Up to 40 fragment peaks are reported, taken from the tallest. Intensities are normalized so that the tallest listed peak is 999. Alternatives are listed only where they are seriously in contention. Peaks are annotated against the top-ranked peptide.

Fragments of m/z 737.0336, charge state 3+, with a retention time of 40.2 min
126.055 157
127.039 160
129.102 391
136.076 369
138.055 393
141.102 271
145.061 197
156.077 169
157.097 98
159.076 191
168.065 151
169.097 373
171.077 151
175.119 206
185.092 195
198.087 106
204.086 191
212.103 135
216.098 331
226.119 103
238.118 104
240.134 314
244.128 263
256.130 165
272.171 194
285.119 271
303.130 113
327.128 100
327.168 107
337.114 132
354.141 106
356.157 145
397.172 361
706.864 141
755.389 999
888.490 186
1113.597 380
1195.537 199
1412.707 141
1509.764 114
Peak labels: 175.119 = y1+ +R, 272.171 = y2+ +P, 888.490 = y7+, 1113.597 = y10+ +GPA, 1412.707 = y13+ +PSN(+0.98), 706.864 = y13++, 1509.764 = y14+ +P, 755.389 = y14++, 145.061 = b2+ +SG, 216.098 = b3+ +A, 303.130 = b4+ +S, 198.087 = b3-H2O+, 285.119 = b4-H2O+, 356.157 = b5-H2O+, 141.102 = int. PA-CO, 157.097 = int. SP-CO, 159.076 = int. AS, 169.097 = int. PA, 185.092 = int. SP, 226.119 = int. GPA, 238.118 = int. ASP-H2O, 240.134 = int. PAA, 256.130 = int. ASP, 327.168 = int. ASPA, 397.172 = int. PPSN(+0.98), 136.076 = imm Y
Proposed sequence: SGASASPAAPPSN(+0.98)GPAPEKYVPR (good)
Elemental formula: C96H149N27O33
Mass error: -1.0 ppm
Matched intensity: 70%
Bonds covered: 9 of 22
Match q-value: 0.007
Observed mass: 2208.079 Da

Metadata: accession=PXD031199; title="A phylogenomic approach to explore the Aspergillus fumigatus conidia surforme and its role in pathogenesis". Experimental condition: material: conidial surface peptides (trypsin shaving); medium: potato dextrose agar. Proteins were cut into peptides with trypsin. The mass spectrometer used for acquisition was Q Exactive HF.